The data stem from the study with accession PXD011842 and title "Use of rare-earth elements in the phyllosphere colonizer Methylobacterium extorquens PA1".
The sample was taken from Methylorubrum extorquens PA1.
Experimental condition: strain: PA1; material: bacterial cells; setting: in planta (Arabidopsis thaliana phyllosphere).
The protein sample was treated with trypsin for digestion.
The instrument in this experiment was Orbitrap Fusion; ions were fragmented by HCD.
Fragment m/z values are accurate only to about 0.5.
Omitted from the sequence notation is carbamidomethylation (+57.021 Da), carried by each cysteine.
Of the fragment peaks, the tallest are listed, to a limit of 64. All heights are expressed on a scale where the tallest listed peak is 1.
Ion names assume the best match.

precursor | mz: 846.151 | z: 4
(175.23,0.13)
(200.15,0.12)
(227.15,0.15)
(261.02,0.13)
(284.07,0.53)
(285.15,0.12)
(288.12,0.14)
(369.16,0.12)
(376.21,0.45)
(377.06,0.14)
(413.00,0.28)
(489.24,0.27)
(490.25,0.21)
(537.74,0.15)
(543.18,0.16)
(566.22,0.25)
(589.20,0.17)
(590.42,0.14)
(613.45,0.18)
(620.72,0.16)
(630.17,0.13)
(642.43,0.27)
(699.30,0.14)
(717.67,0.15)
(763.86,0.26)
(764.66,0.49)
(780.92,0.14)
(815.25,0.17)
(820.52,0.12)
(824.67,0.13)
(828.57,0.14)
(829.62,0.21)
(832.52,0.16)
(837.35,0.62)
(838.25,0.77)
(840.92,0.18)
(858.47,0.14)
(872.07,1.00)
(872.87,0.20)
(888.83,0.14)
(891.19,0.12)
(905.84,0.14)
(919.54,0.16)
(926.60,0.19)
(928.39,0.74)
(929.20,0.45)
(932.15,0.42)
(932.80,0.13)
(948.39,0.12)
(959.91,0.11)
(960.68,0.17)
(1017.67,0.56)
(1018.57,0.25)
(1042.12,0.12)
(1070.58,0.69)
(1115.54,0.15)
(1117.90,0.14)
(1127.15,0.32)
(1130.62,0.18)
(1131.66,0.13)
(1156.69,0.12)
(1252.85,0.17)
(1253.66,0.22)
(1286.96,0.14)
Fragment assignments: 175.23 y1, 284.07 b6 2+, 376.21 y3, 377.06 y3 isotope, 413.00 b4, 489.24 y4, 699.30 y6-H2O, 763.86 b17 2+ or y14 2+, 820.52 y15 2+, 872.07 b19 2+, 919.54 b20-H2O 2+ or y17-H2O 2+, 928.39 b20 2+ or y17 2+, 932.15 b29 3+, 960.68 y8, 1017.67 y9, 1018.57 y9 isotope, 1130.62 y10, 1131.66 y10 isotope
Candidate sequences: {"HSMGPGAQGKGDGSGAMTDLPEGILGENEVLSNR": 0.90}
Formula: C138H225N43O52S2; Calculated mass: 3380.5725 Da; Explained intensity: 38%; Backbone bonds with an ion: 10 of 33; Neutral mass: 3380.575 Da